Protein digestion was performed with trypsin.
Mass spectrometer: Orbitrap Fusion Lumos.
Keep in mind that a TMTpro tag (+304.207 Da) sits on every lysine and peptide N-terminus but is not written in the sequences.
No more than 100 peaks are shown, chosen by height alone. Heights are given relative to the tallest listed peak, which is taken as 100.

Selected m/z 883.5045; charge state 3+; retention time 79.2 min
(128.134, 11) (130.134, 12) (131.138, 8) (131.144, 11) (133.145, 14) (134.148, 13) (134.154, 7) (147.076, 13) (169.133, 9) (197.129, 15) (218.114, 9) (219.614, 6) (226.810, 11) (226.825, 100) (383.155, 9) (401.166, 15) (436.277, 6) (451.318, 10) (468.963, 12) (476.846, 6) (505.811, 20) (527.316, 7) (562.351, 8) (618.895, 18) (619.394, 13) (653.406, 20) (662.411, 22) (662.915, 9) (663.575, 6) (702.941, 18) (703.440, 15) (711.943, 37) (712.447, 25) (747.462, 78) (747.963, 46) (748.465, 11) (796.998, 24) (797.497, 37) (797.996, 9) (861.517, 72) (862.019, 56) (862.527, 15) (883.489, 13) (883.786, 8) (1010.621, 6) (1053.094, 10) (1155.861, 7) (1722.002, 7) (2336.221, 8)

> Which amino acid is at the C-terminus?
Glutamine (Q)

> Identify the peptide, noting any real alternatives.
1. GKTDLISVAVEPTDSPVIAQ	99%

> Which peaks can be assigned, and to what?
147.076 = y1+, 218.114 = y2+, 527.316 = y5+, 1010.621 = b4+, 505.811 = b4++, 562.351 = b5++, 618.895 = b6++, 662.411 = b7++, 711.943 = b8++, 747.462 = b9++, 796.998 = b10++, 861.517 = b11++, 653.406 = b7-H2O++, 702.941 = b8-H2O++, 1053.094 = b15-NH3++, 169.133 = PV-CO internal, 197.129 = PV internal, 401.166 = PTDS internal, 128.134 = reporter, 130.134 = reporter, 131.138 = reporter, 131.144 = reporter, 133.145 = reporter, 134.148 = reporter, 134.154 = reporter, 619.394 = b6++ M+1, 662.915 = b7++ M+1, 703.440 = b8-H2O++ M+1, 712.447 = b8++ M+1, 747.963 = b9++ M+1, 748.465 = b9++ M+2, 797.497 = b10++ M+1, 797.996 = b10++ M+2, 862.019 = b11++ M+1, 862.527 = b11++ M+2

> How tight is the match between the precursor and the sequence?
Compared with the calculated m/z (883.5049), the error amounts to -0.5 ppm.

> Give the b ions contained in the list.
b4, b5, b6, b7, b8, b9, b10 and b11.

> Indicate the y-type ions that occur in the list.
y1, y2 and y5.